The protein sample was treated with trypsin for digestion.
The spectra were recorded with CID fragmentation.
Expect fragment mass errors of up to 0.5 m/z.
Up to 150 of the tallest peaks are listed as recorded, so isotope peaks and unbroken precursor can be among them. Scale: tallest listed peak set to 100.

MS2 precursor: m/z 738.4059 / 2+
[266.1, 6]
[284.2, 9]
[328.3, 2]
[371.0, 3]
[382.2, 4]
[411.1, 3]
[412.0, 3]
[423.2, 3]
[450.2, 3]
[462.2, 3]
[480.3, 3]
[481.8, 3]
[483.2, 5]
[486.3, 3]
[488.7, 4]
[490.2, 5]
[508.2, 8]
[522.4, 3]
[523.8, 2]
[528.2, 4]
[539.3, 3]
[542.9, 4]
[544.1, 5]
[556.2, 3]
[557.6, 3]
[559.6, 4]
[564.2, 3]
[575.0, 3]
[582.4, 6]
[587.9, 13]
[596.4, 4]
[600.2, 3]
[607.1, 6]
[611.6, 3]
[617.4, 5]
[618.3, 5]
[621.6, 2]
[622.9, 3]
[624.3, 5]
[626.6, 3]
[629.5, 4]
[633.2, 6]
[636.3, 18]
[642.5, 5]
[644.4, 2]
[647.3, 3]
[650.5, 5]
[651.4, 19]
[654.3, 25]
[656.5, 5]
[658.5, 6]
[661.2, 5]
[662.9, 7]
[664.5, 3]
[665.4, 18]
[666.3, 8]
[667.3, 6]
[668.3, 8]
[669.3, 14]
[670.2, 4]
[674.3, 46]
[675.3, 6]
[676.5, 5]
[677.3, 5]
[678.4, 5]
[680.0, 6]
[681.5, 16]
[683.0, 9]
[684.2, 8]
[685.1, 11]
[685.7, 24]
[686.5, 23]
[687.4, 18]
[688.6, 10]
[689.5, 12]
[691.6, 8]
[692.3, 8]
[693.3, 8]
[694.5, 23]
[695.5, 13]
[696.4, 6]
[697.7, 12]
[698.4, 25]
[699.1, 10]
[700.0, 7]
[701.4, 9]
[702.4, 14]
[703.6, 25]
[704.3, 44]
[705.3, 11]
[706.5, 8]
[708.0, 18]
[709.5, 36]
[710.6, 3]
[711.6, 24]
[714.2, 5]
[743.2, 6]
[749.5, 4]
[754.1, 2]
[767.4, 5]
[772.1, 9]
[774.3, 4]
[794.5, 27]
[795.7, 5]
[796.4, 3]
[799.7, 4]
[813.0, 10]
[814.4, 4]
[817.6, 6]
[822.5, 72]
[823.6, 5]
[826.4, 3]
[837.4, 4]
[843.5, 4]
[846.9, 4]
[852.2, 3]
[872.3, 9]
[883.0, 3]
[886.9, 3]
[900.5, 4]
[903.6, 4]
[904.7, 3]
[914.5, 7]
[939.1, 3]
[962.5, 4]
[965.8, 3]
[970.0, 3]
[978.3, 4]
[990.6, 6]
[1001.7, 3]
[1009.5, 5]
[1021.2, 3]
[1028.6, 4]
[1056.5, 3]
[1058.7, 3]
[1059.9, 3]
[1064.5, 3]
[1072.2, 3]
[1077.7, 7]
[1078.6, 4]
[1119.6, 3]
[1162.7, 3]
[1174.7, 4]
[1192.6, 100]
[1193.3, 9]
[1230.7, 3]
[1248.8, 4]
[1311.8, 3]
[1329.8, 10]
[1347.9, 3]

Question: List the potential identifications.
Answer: RAPSPSLLPASDHK
Match probability: 99%
Could also be: none

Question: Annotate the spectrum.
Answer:
y2+: 284.2
y4+: 486.3
b6+: 596.4
y6-H2O+: 636.3
y6+: 654.3
b13++: 665.4
b7+: 709.5
b7+ isotope: 710.6
y7+: 767.4
a8+: 794.5
b8+: 822.5
b8+ isotope: 823.6
b10+: 990.6
b11+: 1077.7
b11+ isotope: 1078.6
b12-H2O+: 1174.7
b12+: 1192.6
y12-H2O+: 1230.7
y12+: 1248.8
b13-H2O+: 1311.8
b13+: 1329.8

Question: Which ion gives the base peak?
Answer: m/z 1192.6, ion b12+, the first 12 residues (RAPSPSLLPASD), charge 1+.